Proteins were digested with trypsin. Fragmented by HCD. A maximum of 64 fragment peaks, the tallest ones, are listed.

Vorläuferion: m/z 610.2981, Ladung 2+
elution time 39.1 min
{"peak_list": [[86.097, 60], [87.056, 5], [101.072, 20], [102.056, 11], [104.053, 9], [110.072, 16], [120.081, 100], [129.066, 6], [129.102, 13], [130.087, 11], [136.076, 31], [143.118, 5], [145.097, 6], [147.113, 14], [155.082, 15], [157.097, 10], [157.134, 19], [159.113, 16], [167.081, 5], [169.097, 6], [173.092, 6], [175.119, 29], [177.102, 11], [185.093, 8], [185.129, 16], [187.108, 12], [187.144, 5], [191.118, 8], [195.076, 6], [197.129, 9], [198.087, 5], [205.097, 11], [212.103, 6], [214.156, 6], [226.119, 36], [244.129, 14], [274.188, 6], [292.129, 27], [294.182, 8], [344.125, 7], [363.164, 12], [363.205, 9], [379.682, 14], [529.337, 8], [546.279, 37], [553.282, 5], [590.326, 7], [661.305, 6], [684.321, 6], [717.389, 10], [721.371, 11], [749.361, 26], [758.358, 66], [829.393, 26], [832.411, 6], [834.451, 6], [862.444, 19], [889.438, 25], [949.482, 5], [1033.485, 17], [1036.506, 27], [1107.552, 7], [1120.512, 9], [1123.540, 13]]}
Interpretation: VSGFAPDGWQR (confidence 99%)
PTMs: none
Formula: C55H78N16O16
Monoisotopic mass: 1218.5782 Da
Precursor mass error: +2.8 ppm
Share of listed intensity explained: 45%
Bonds covered: 8 of 10
Peaks accounted for: 175.12 (y1), 546.28 (y4), 661.31 (y5), 758.36 (y6), 379.68 (y6 2+), 829.39 (y7), 1033.49 (y9), 1120.51 (y10), 187.11 (b2), 244.13 (b3), 169.10 (b2-H2O), 226.12 (b3-H2O), 159.11 (a2), 292.13 (SGF internal), 363.16 (SGFA internal), 101.07 (imm Q), 120.08 (imm F)